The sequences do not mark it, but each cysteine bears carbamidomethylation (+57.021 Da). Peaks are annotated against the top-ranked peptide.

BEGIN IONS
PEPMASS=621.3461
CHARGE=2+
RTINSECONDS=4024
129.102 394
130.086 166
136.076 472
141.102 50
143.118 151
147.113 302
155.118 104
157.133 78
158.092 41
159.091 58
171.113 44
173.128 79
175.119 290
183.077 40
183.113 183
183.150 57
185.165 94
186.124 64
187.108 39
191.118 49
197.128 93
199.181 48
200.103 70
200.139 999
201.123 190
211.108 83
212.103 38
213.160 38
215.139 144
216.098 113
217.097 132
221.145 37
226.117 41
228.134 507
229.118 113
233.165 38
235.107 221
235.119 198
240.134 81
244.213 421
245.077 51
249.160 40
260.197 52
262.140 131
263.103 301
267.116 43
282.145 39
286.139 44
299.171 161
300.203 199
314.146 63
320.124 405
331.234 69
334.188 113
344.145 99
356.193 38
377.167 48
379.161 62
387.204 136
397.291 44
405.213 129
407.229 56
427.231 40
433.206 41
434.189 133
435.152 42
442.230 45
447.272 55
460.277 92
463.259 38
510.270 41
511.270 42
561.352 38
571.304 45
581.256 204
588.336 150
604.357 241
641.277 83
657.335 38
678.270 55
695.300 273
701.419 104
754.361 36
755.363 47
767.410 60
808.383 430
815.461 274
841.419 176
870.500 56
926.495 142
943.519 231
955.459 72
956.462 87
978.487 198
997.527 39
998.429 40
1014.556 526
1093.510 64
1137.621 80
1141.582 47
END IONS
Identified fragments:
147.113: y1
260.197: y2
331.234: y3
460.277: y4
588.336: y5
701.419: y6
815.461: y7
943.519: y8
1014.556: y9
228.134: b2
299.171: b3
427.231: b4
129.102: y1-H2O
130.086: y1-NH3
571.304: y5-NH3
926.495: y8-NH3
463.259: y8-H2O(2+)
997.527: y9-NH3
211.108: b2-NH3
282.145: b3-NH3
200.139: a2
314.146: int(AQN)
356.193: int(QNI)
442.230: int(IQEA)
First choice: NLAQNIQEALK (prob. 0.99)
Modified residues: none
Precursor mass error: +0.1 ppm
Backbone bonds with an ion: 9 of 10
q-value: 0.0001
Protein: Inositol polyphosphate 5-phosphatase, putative (EHI_159880, C4LX62)
Position in protein: 95-105
Measured neutral mass: 1240.678 Da
Residues whose order the peaks leave open: N1-L2
Likely interfering peptide: IDDIDFGKNPSFSFTR (3+, m/z 620.30): y1 175.119, b2 229.118, b3 344.145, y4 510.270, y5 657.335, y7 841.419, y8 955.459

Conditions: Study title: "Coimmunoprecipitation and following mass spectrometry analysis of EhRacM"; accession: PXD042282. The sample comes from Entamoeba histolytica HM-1:IMSS. Sample details: strain: HM-1:IMSS; material: trophozoites; genotype: empty vector (pEhEx-HA mock); treatment: DSP crosslinking; medium: BIS medium; extract: anti-HA co-immunoprecipitation eluate. Digestion protease: trypsin. The instrument in this experiment was Orbitrap Fusion Lumos.